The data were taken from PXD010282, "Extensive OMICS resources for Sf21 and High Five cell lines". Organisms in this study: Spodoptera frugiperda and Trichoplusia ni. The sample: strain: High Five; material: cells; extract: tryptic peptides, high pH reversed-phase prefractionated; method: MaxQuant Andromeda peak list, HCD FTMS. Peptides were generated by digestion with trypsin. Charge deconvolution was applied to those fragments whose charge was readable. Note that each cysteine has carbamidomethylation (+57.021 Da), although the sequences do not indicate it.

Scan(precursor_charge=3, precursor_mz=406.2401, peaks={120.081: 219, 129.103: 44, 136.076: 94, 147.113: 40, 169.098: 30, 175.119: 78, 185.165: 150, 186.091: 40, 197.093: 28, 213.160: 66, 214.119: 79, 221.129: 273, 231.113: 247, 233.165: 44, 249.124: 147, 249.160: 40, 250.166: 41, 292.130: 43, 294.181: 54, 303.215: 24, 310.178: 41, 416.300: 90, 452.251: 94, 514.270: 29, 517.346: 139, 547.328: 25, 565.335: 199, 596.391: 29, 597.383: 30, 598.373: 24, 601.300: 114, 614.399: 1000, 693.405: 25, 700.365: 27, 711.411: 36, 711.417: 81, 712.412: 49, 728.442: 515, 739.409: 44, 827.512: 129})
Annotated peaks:
175.119 y(1)
303.215 y(2)
416.300 y(3)
517.346 y(4)
614.399 y(5)
728.442 y(6)
827.512 y(7)
700.365 b(6)
596.391 y(5)-H2O
711.417 y(6)-NH3
249.124 a(2)
185.165 int(LV-CO)
213.160 int(LV)
214.119 int(VN)
120.081 imm(F)
Putative peptide: EFLVNPTLKR, more likely than not, 75% or EFIVNPTLKR, less likely, 25%
I/L variants: identical fragment masses.
Neutral mass: 1215.698 Da